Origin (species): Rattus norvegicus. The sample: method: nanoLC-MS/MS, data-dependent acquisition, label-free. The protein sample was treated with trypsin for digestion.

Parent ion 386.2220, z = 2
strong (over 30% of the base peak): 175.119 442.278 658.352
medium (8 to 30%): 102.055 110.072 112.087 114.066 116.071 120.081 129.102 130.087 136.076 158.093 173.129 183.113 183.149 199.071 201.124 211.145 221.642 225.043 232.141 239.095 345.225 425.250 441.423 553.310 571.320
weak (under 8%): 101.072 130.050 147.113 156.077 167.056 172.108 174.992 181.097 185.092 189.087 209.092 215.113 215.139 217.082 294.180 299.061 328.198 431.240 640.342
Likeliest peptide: ISEPLGR
Match confidence: 99%
Not ruled out: none
Elemental formula: C33H58N10O11; Matched intensity: 68%; Bond coverage: 6 of 6; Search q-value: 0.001; Protein: Deoxyribonuclease-1 (Dnase1, P21704); Taxon: Rattus norvegicus; Cleavage: one end was not made by the enzyme
Fragment assignments:
m/z 175.12: y1 +R
m/z 232.14: y2 +G
m/z 345.23: y3 +L
m/z 442.28: y4 +P
m/z 221.64: y4++
m/z 571.32: y5 +E
m/z 658.35: y6 +S
m/z 201.12: b2 +IS
m/z 158.09: y1-NH3
m/z 215.11: y2-NH3
m/z 328.20: y3-NH3
m/z 425.25: y4-NH3
m/z 553.31: y5-H2O
m/z 640.34: y6-H2O
m/z 183.11: b2-H2O
m/z 173.13: a2
m/z 183.15: internal PL-CO
m/z 189.09: internal SE-CO
m/z 199.07: internal SE-H2O
m/z 211.15: internal PL
m/z 217.08: internal SE
m/z 102.06: Imm-E
m/z 112.09: Imm-R-NH3